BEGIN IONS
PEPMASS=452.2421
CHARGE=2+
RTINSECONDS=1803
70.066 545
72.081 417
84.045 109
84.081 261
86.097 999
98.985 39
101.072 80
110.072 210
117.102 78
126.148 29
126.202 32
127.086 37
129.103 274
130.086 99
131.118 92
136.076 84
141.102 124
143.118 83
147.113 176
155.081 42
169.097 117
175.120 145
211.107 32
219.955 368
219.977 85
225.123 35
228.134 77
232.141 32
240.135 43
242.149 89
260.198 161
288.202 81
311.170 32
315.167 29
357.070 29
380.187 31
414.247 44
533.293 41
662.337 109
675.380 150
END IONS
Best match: IQEASDLK (confidence 0.95)
Chemical formula: C38H66N10O15 | Monoisotopic mass: 902.4709 Da | Mass error: -1.4 ppm | Intensity explained: 44% | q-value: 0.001 | Measured neutral mass: 902.470 Da | Residues whose order the peaks leave open: I1-Q2, A4-D6
Fragment assignments:
* 84.045 = imm E-H2O
* 84.081 = imm K-NH3
* 86.097 = imm L/I
* 101.072 = imm Q
* 129.103 = y1-H2O
* 130.086 = y1-NH3
* 147.113 = y1
* 225.123 = b2-NH3
* 242.149 = b2
* 260.198 = y2
* 533.293 = y5
* 662.337 = y6

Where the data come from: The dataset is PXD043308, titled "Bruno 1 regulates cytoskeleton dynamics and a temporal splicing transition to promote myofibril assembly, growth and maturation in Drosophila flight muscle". Sample organism: Drosophila melanogaster. Sample details: material: flight muscle. Proteolysis: trypsin. Which instrument and fragmentation? Q Exactive HF and HCD.